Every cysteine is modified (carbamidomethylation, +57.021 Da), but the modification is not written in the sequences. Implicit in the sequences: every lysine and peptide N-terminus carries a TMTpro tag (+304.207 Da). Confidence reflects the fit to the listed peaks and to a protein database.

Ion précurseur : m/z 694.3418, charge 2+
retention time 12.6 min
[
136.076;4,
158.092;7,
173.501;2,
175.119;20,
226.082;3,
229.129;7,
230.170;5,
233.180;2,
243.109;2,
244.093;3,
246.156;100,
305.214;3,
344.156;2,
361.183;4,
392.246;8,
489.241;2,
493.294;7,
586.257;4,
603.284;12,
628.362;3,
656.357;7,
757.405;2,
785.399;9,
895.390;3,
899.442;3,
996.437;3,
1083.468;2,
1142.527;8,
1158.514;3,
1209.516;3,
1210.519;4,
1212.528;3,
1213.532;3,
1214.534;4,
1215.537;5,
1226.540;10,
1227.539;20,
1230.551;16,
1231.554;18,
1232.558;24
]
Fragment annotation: 175.119 y1 +R; 246.156 y2 +A; 361.183 y3 +D; 489.241 y4 +Q; 603.284 y5 +N; 895.390 y7 +YE; 996.437 y8 +T; 392.246 b1 +S; 493.294 b2 +T; 656.357 b3 +Y; 785.399 b4 +E; 899.442 b5 +N; 1142.527 b7 +QD; 158.092 y1-NH3; 229.129 y2-NH3; 344.156 y3-NH3; 586.257 y5-NH3; 628.362 a3; 757.405 a4; 226.082 int. EN-H2O; 243.109 int. NQ; 244.093 int. EN; 136.076 imm. Y; 305.214 tag ion
Best candidate: STYENQDAR - 0.99
Modified residues: only the fixed ones | Calculated mass: 1386.6700 Da | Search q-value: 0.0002 | Observed mass: 1386.669 Da | Residues the ladder does not order: none

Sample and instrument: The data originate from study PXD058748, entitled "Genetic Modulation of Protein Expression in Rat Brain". organism=Rattus norvegicus. Conditions of this sample: material: whole brain. Digestion of the proteins employed trypsin. Measured on Orbitrap Fusion (HCD).